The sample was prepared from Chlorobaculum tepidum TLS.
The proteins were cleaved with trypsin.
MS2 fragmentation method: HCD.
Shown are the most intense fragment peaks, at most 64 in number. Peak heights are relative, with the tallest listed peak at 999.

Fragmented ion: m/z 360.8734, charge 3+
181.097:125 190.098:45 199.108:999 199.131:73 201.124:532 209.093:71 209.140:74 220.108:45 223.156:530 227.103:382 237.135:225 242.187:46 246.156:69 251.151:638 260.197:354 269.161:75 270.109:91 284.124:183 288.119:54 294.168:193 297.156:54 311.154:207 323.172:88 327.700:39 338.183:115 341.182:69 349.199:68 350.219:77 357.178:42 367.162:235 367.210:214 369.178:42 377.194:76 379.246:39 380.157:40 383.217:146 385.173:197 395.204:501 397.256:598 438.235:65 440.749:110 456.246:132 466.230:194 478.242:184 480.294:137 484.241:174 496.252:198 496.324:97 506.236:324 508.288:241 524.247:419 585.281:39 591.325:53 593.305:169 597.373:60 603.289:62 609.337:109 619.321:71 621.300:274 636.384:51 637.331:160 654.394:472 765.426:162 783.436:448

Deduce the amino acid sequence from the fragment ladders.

The precursor, m/z 360.8734 with charge state 3+, has neutral mass 1079.598 Da.

The y-ion series, read from the C-terminus, with a start of 19.018 (water plus a proton):
y2 260.197: +241.179 = maybe K + L/I; order not shown
y3 397.256: +137.059 = H
y4 496.324: +99.068 = V
y5 597.373: +101.049 = T
y6 654.394: +57.021 = G
y7 783.436: +129.042 = E
Delta mass, final y ion to intact peptide (MH+): 297.17 = a gap of unknown composition

Beginning at a proton (1.007), read the b ions from the N-terminus:
b2 201.124: +200.117 = maybe L/I + S, or T + V; order not shown
b? 484.241: +283.117 = maybe P + W; order not shown

The complement of y 783.436 lies 97.05 from b 201.124: P

Partial sequence: {200.117}PEGTVH{241.179}.

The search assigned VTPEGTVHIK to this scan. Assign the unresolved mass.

200.117: VT, 200.116 by calculation
241.179: IK, 241.179 by calculation
The whole peptide comes to 1079.598 Da, against 1079.598 measured.

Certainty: 0.99
Annotated peaks: y3^2 = 199.13, b2 = 201.12, y2-18 = 242.19, y2 = 260.20, int(EGT-18) = 270.11, int(PEG) = 284.12, int(EGT) = 288.12, y8^3 = 294.17, y6^2 = 327.70, int(TVH) = 338.18, int(VHI) = 350.22, y3-18 = 379.25, y7-18^2 = 383.22, int(TPEG) = 385.17, int(GTVH) = 395.20, y3 = 397.26, y8^2 = 440.75, a5 = 456.25, b5-18 = 466.23, b5 = 484.24, y4 = 496.32, y5 = 597.37, int(PEGTVH) = 621.30, y6-18 = 636.38, y6 = 654.39, y7-18 = 765.43, y7 = 783.44